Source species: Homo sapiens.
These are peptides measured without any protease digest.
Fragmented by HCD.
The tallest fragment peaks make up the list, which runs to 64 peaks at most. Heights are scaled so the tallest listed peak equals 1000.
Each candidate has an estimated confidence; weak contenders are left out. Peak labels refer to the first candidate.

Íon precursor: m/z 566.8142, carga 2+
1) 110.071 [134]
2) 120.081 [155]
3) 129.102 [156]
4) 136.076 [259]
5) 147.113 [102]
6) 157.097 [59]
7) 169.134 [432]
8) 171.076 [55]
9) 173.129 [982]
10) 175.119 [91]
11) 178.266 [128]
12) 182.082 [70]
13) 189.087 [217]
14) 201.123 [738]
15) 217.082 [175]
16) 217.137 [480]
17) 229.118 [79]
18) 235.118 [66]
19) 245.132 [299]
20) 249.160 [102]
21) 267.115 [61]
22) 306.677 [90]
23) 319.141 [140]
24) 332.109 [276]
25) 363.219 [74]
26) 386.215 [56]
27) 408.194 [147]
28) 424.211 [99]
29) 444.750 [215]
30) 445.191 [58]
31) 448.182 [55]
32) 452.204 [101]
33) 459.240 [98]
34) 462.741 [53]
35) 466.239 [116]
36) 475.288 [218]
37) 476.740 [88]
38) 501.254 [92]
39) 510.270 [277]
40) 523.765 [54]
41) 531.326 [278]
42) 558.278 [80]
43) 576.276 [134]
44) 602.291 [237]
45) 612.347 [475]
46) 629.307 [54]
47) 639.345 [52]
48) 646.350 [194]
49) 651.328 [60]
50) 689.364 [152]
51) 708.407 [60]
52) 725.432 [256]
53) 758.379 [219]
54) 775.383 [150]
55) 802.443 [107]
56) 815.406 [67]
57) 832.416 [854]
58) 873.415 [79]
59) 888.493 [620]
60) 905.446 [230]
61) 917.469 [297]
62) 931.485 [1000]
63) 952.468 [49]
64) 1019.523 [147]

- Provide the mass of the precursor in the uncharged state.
  The expression (m/z − 1.00728) × 2 evaluates to 1131.614 Da.

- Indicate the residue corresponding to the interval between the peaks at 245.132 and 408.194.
  The match is tyrosine (Y): gap 163.062, residue mass 163.063.

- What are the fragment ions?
  y7 888.49, a2 217.14, y5 612.35, b2 245.13, y8++ 510.27, immonium Y 136.08, y6 725.43, y4 475.29, y7++ 444.75, y1-H2O 129.10, b3 408.19, immonium H 110.07, int. IHSQ 466.24, y1 147.11, y5++ 306.68, y6++ 363.22, y6-NH3 708.41

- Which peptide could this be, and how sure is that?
  - LMYIHSQLK (prob. 99%)
Another precursor seems to contribute: SEDLLKEHY [z=2] - y1 182.08, b2 217.08, y2 319.14, b3 332.11, b4 445.19, y3 448.18, b5 558.28, y4 576.28, y5 689.36, y6 802.44, y7 917.47, b8 952.47